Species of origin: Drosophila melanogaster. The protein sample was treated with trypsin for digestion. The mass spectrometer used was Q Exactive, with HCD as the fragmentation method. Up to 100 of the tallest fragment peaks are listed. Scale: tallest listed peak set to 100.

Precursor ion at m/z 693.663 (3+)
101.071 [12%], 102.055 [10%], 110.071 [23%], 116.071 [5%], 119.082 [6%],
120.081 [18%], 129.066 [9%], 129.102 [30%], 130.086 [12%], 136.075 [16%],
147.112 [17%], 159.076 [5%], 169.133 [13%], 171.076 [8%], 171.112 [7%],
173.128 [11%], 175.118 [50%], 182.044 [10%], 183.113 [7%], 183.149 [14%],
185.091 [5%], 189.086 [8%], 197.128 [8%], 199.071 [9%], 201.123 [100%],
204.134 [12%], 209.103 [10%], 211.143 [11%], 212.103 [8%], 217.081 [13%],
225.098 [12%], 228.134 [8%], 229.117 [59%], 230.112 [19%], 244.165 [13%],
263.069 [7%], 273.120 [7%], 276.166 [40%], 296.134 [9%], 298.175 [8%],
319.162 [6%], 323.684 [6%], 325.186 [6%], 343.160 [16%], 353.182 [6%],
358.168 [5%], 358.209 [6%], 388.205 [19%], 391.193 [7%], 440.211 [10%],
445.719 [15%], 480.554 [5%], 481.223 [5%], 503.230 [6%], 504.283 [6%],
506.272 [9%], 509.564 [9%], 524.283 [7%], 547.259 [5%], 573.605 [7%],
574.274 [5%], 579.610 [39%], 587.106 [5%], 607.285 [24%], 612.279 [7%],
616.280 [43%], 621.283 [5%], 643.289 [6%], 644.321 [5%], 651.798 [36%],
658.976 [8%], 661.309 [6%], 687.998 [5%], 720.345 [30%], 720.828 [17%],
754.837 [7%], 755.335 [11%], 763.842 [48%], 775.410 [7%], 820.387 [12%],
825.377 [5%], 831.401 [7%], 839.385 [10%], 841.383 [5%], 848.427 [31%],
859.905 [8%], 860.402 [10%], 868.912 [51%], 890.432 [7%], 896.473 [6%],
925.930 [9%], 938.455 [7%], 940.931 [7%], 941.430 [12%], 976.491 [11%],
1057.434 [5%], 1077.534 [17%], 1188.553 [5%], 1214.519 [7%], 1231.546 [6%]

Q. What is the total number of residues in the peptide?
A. Its length is 18 residues.

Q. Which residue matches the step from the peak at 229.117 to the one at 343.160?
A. Measured gap 114.043 versus residue mass 114.043: a match to asparagine (N).

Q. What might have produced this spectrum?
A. DLNPLSHAPEDDESLRDR - 99%

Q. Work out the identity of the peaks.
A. imm(E) at 102.055, imm(H) at 110.071, y1 at 175.118, internal-PL-CO at 183.149, internal-ES-CO at 189.086, internal-ES-H2O at 199.071, a2 at 201.123, internal-HA at 209.103, internal-PL at 211.143, internal-NP at 212.103, internal-ES at 217.081, internal-SH at 225.098, internal-LN at 228.134, b2 at 229.117, y2-NH3 at 273.120, internal-SHA at 296.134, internal-PLS at 298.175, y5²⁺ at 323.684, internal-LNP at 325.186, b3 at 343.160, y6²⁺ at 388.205, b4 at 440.211, y7²⁺ at 445.719, y8²⁺ at 503.230, internal-PLSHA at 506.272, y15³⁺ at 579.610, y10²⁺ at 616.280, y11-NH3²⁺ at 643.289, y11²⁺ at 651.798, y13-H2O²⁺ at 754.837, y13-NH3²⁺ at 755.335, y13²⁺ at 763.842, y6 at 775.410, y14²⁺ at 820.387, b8-NH3 at 831.401, b8 at 848.427, y15-H2O²⁺ at 859.905, y15-NH3²⁺ at 860.402, y15²⁺ at 868.912, y7 at 890.432, y16²⁺ at 925.930, y10-NH3 at 1214.519, y10 at 1231.546